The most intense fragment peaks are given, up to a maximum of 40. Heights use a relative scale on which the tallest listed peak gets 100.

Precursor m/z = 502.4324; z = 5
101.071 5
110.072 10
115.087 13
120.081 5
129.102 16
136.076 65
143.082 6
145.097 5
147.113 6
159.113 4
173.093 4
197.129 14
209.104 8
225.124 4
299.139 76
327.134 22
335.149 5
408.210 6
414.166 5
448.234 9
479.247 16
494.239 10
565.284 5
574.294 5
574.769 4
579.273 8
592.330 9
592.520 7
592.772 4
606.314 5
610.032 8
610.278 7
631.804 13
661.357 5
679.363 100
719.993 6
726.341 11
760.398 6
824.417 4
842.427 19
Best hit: AAAHHYGAQC(+57.02)DKTNKEFMLC(+57.02)R 90%
PTMs: carbamidomethylation on C10 and carbamidomethylation on C20
Chemical formula: C105H162N34O32S3
Theoretical neutral mass: 2507.1257 Da
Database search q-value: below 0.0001
Source protein: NADH dehydrogenase [ubiquinone] 1 alpha subcomplex subunit 8 (Ndufa8, Q9DCJ5)
Residues: 27-47
Order not fixed by the main ion series: A3-H4, H5-E16, C20-R21
Ion assignments: 101.071: imm. Q, 110.072: imm. H, 115.087: a2, 120.081: imm. F, 136.076: imm. Y, 143.082: b2, 335.149: y2, 448.234: y3, 579.273: y4, 719.993: y17+++, 726.341: y5
Further peaks fit a co-eluting peptide: YYSIASSSK (2+, m/z 503.25): 147.113: y1, 327.134: b2, 408.210: y4, 414.166: b3, 479.247: y5, 592.330: y6, 679.363: y7, 842.427: y8

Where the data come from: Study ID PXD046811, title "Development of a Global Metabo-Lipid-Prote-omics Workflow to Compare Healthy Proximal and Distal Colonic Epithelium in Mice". Organism: Mus musculus. Experimental condition: genotype: wild type; health: healthy. The sample was digested using trypsin. The instrument was Q Exactive HF-X, and the fragmentation method was HCD.